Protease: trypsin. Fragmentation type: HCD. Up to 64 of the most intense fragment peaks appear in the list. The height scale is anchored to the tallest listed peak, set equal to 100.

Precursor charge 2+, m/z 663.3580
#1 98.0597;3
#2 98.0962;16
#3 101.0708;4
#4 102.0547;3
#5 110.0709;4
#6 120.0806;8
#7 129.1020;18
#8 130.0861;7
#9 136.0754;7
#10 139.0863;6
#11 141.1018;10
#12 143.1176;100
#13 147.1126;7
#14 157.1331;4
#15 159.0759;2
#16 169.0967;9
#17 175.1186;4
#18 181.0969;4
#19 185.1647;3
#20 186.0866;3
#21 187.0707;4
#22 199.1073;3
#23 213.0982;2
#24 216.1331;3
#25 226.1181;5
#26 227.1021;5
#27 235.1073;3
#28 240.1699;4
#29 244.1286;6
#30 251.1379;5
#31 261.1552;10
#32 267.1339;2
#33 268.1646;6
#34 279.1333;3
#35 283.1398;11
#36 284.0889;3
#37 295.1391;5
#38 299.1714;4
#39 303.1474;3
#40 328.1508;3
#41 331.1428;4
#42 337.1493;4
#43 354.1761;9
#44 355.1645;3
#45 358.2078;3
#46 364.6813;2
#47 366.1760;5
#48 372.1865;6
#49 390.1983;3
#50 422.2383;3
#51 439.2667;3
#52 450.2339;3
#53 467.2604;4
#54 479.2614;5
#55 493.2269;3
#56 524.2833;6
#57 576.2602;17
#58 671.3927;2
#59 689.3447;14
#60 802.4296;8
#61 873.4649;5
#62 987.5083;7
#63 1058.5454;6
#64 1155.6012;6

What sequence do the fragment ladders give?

Precursor (2+) at m/z 663.3580: neutral mass 1324.701 Da.

y series read C-terminus first; origin at water plus a proton (19.018):
y1 147.1126: +128.0948 = K
y2 261.1552: +114.0426 = N
y3 390.1983: +129.0431 = E
y? 576.2602: +186.0619 = a gap consistent with W, or A + D, or E + G
y? 689.3447: +113.0845 = L/I
y? 802.4296: +113.0849 = L/I
y? 873.4649: +71.0353 = A
y? 987.5083: +114.0434 = N
y? 1058.5454: +71.0371 = A
y? 1155.6012: +97.0558 = P
Subtracting the last y ion from MH+: 170.11 = L/I with the terminal +57.02

b series | from N-terminus | start H+ (1.007):
b? 268.1646: +267.1573 = an unread stretch
b? 524.2833: +256.1187 = a mass that would fit Q + Q

From these steps alone: [+57.0215]-LPANALL[186.0619 Da]ENK. L stands for leucine or isoleucine, which have the same mass.

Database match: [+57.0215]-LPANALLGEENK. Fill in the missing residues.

- GE: calculated 186.064, observed 186.0619
Calculated mass 1324.699 Da; observed 1324.701 Da.

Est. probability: 90%
Identified fragments:
mz,ion
147.1126,y(1)
261.1552,y(2)
390.1983,y(3)
576.2602,y(5)
689.3447,y(6)
802.4296,y(7)
873.4649,y(8)
987.5083,y(9)
1058.5454,y(10)
1155.6012,y(11)
268.1646,b(2)
524.2833,b(5)
129.1020,y(1)-H2O
130.0861,y(1)-NH3
244.1286,y(2)-NH3
372.1865,y(3)-H2O
143.1176,a(1)
240.1699,a(2)
141.1018,int(PA-CO)
159.0759,int(GE-CO)
169.0967,int(PA)
186.0866,int(AN)
187.0707,int(GE)
283.1398,int(PAN)
299.1714,int(NAL)
354.1761,int(PANA)
467.2604,int(PANAL)
102.0547,imm E